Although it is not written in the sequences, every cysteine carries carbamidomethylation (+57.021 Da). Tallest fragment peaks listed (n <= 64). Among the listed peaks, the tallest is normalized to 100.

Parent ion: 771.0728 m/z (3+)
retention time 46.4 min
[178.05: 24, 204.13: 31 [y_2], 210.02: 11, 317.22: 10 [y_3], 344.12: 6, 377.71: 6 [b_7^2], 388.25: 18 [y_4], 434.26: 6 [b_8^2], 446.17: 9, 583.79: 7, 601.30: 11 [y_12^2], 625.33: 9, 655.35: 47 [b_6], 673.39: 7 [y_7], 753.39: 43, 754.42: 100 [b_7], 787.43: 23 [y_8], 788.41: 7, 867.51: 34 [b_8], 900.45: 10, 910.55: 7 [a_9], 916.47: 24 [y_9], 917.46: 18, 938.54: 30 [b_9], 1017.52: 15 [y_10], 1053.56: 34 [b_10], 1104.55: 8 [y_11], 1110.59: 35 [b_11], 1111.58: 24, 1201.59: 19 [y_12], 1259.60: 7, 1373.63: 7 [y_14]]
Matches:
1) RIEAGQVIADGPSTENGEVALGK: 0.90
Mods: none
Elemental formula: C97H163N29O36
Explained intensity: 73%
Bonds covered: 14 of 22
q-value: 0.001
Source protein: DNA-directed RNA polymerase subunit beta (rpoB, Q9L637)
Position in protein: 686-708
Protein's organism: Amycolatopsis mediterranei
Neutral mass: 2310.197 Da

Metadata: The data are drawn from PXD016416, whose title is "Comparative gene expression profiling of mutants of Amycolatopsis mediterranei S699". The analysed material came from Amycolatopsis mediterranei S699. Sample conditions: material: cells. The proteins underwent trypsin digestion. Mass spectrometer: Q Exactive.